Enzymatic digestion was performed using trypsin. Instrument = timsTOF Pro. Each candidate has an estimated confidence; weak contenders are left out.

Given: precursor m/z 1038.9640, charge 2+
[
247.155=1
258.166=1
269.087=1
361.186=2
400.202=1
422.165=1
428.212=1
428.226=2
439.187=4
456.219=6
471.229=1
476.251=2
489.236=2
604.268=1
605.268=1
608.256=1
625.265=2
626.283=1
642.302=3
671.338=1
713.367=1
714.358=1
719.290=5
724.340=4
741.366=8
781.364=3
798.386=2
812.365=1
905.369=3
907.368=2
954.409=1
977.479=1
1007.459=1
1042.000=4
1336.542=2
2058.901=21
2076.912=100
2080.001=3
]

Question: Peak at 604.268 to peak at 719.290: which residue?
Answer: They sit 115.022 apart, and that matches aspartate (D) (residue mass 115.027).

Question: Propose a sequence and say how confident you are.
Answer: GNGNIWVGGM[+15.9949]GIWDDQDAR, 99%

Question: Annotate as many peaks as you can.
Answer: 2076.912 precursor, 741.366 b7, 456.219 b5, 719.290 y6, 439.187 b5-17, 724.340 b7-17, 642.302 b6, 905.369 y7, 781.364 b8-17, 1336.542 y12, 428.226 a5, 625.265 b6-17, 798.386 b8, 361.186 y3, 489.236 y4, 713.367 a7, 604.268 y5, 471.229 y4-18